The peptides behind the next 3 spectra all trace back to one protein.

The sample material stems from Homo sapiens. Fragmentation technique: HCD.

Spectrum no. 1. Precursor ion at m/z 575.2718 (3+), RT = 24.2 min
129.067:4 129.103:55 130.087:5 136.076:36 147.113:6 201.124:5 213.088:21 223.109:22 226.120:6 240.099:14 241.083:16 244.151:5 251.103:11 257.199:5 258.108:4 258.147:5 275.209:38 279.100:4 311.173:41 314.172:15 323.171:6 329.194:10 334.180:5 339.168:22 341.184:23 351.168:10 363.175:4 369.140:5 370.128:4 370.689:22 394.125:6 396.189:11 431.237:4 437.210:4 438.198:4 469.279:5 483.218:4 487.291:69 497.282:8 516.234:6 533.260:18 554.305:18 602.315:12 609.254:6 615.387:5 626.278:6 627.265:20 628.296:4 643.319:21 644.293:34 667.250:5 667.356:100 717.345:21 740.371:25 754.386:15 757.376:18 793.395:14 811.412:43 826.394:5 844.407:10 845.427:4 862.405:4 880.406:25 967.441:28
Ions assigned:
487.291 → y(4)
129.103 → y(1)-H2O
275.209 → y(2)
136.076 → imm(Y)
644.293 → b(5)
967.441 → y(8)
880.406 → y(7)
341.184 → internal PDK
717.345 → y(6)
627.265 → b(5)-NH3
757.376 → b(6)
602.315 → y(5)
844.407 → b(7)
394.125 → internal YDD
516.234 → b(4)
147.113 → y(1)
626.278 → b(5)-H2O
258.147 → b(2)
469.279 → y(4)-H2O
257.199 → y(2)-H2O
826.394 → b(7)-H2O
244.151 → y(4)^2
130.087 → y(1)-NH3
862.405 → y(7)-H2O
Proposed sequence: KEEEQLSYDDPDKK
Conf.: 99%

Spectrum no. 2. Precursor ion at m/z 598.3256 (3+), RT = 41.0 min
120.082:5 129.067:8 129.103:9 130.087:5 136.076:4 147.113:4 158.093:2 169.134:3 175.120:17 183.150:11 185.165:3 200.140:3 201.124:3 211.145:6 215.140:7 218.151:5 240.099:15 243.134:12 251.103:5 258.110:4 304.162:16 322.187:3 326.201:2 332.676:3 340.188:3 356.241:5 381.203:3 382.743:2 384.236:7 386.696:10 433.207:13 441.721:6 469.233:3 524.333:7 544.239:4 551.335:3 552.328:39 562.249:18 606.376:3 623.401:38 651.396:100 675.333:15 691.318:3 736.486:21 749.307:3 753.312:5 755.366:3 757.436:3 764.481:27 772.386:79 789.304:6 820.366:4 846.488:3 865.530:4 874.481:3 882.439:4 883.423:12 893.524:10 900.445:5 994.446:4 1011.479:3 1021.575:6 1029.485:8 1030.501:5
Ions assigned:
651.396 → b(6)
772.386 → y(6)
552.328 → b(5)
623.401 → a(6)
764.481 → b(7)
736.486 → a(7)
562.249 → y(4)
175.120 → y(1)
304.162 → y(2)
240.099 → internal EQ-H2O
675.333 → y(5)
433.207 → y(3)
883.423 → y(7)-NH3
243.134 → internal IE
183.150 → internal IP-CO
386.696 → y(6)^2
893.524 → b(8)
1029.485 → y(8)
524.333 → a(5)
384.236 → b(3)
215.140 → internal IE-CO
1021.575 → b(9)
441.721 → y(7)-H2O^2
211.145 → internal IP
356.241 → a(3)
900.445 → y(7)
258.110 → internal EQ
882.439 → y(7)-H2O
544.239 → y(4)-H2O
865.530 → a(8)
1011.479 → y(8)-H2O
340.188 → internal PLE
469.233 → internal PLEE
755.366 → y(6)-NH3
326.201 → b(6)^2
158.093 → y(1)-NH3
382.743 → b(7)^2
Proposed sequence: RNIPAVIEQPLEEER
Conf.: 99%

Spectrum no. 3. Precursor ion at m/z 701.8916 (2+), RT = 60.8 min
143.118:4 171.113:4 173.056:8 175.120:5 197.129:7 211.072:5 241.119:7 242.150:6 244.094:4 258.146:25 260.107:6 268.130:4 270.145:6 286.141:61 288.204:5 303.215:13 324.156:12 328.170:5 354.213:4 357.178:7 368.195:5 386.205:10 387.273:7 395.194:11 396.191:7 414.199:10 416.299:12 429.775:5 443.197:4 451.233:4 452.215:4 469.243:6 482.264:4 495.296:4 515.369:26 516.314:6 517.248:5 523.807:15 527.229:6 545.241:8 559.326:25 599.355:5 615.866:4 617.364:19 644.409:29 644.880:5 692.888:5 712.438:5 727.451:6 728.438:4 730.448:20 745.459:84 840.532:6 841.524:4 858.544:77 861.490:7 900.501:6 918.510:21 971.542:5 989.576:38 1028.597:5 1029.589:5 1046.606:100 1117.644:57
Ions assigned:
1046.606 → y(9)
745.459 → y(6)
858.544 → y(7)
286.141 → b(3)
1117.644 → y(10)
989.576 → y(8)
644.409 → y(5)
515.369 → y(4)
258.146 → a(3)
559.326 → y(10)^2
523.807 → y(9)^2
303.215 → y(2)
416.299 → y(3)
386.205 → a(5)
414.199 → b(5)
545.241 → b(6)
173.056 → b(2)
396.191 → b(5)-H2O
357.178 → b(4)
242.150 → internal GLA
260.107 → internal AGM
840.532 → y(7)-H2O
527.229 → b(6)-H2O
727.451 → y(6)-H2O
517.248 → a(6)
429.775 → y(7)^2
1029.589 → y(9)-NH3
692.888 → p-H2O^2
1028.597 → y(9)-H2O
171.113 → internal GL
495.296 → y(8)^2
728.438 → y(6)-NH3
841.524 → y(7)-NH3
268.130 → b(3)-H2O
143.118 → internal GL-CO
615.866 → y(11)^2
Proposed sequence: DGLAGMLTEVLRK
Conf.: 99%

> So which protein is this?
Intraflagellar transport protein 70B (IFT70B, Q8N4P2).

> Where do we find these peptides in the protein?
DGLAGMLTEVLRK (380-392), KEEEQLSYDDPDKK (526-539), RNIPAVIEQPLEEER (624-638).

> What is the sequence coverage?
6% of the protein: 42 of 665 residues.